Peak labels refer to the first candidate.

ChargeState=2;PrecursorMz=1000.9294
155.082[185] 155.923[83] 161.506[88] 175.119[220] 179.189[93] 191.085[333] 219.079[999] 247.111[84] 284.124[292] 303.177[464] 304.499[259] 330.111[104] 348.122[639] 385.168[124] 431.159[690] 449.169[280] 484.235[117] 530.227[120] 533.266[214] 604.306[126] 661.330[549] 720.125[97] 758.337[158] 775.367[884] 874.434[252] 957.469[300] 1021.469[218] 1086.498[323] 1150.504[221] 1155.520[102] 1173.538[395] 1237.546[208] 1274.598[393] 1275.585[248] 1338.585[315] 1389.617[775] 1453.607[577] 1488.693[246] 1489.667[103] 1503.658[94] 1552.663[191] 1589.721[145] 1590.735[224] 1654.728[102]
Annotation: 175.119 (y1 +R) | 303.177 (y2 +Q) | 533.266 (y4 +TE) | 604.306 (y5 +A) | 661.330 (y6 +G) | 775.367 (y7 +N) | 874.434 (y8 +V) | 1021.469 (y9 +M[Oxidation]) | 1150.504 (y10 +E) | 1237.546 (y11 +S) | 1338.585 (y12 +T) | 1453.607 (y13 +D) | 219.079 (b2 +M[Oxidation]A) | 348.122 (b3 +E) | 449.169 (b4 +T) | 758.337 (y7-NH3) | 957.469 (y9-CH4SO) | 1173.538 (y11-CH4SO) | 1274.598 (y12-CH4SO) | 1389.617 (y13-CH4SO) | 1488.693 (y14-CH4SO) | 155.082 (b2-CH4SO) | 284.124 (b3-CH4SO) | 330.111 (b3-H2O) | 385.168 (b4-CH4SO) | 431.159 (b4-H2O) | 530.227 (b5-H2O) | 191.085 (a2) | 247.111 (int(M[Oxidation]V))
Possible identities:
  M[Oxidation]AETVDTSEM[Oxidation]VNGATEQR	very high, 99%
Formula: C77H129N23O35S2
Calculated monoisotopic mass: 1999.8463 Da
Matched intensity: 82%
Bond coverage: 15 of 17
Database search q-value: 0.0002
Source protein: Spectrin beta chain, non-erythrocytic 1 (SPTBN1, Q01082)
Position in protein: 2141-2158
Organism: Homo sapiens
Observed mass: 1999.844 Da
Order not fixed by the main ion series: M1-A2, T15-E16

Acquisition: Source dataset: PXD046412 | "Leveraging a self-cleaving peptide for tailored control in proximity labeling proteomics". The sample was taken from Homo sapiens. Sample conditions: material: cells; extract: streptavidin pull-down of biotinylated proteins. The sample was digested using trypsin. Tandem mass spectra were obtained on Q Exactive HF. Fragment m/z values are singly charged equivalents where a charge could be assigned, and as recorded otherwise.